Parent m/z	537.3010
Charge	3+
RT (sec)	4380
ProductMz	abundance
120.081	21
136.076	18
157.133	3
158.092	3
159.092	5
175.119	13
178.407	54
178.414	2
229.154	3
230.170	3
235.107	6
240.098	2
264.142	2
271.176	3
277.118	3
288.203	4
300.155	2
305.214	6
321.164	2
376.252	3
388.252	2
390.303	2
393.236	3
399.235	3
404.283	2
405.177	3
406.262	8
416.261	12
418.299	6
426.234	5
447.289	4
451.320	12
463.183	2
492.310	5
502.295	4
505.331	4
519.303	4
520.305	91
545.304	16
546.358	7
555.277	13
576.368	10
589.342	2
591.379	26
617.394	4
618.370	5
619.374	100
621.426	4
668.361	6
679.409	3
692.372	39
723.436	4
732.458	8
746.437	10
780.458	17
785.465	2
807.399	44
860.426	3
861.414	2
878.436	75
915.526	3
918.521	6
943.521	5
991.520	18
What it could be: {"[TMTpro]-TNVLADFEQLR": "near certain"}
Modifications: a TMTpro tag on the N-terminus
Formula: C65[13C]7H117N17[15N]2O22
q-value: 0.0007
Source protein: Tripartite motif-containing protein 5 (TRIM5, Q9C035)
Species: Homo sapiens
Observed mass: 1608.881 Da
Stretches of unproven order: none
Explained peaks: 175.119 y1 | 288.203 y2 | 416.261 y3 | 545.304 y4 | 692.372 y5 | 807.399 y6 | 878.436 y7 | 991.520 y8 | 406.262 b1 | 520.305 b2 | 619.374 b3 | 732.458 b4 | 918.521 b6 | 158.092 y1-NH3 | 271.176 y2-NH3 | 399.235 y3-NH3 | 860.426 y7-H2O | 861.414 y7-NH3 | 502.295 b2-H2O | 492.310 a2 | 591.379 a3 | 277.118 int(FE) | 300.155 int(LAD) | 405.177 int(FEQ) | 463.183 int(ADFE) | 120.081 imm. F | 305.214 intact tag

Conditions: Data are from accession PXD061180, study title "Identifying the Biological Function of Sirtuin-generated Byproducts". Organism of origin: Homo sapiens. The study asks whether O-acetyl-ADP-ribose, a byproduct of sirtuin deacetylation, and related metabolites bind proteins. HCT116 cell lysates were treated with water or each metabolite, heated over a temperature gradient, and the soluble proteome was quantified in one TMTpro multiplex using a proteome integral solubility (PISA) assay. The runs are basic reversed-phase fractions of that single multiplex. Experimental condition: strain: HCT116; material: cell lysate; extract: soluble fraction after 48-58 °C heat gradient; multiplexed treatments: water control, O-acetyl-ADP-ribose, ADP-ribose, nicotinamide, NAD, AMP (1 mM each). The peptides come from proteins digested with trypsin. Instrument: Orbitrap Fusion Lumos (fragmentation by HCD).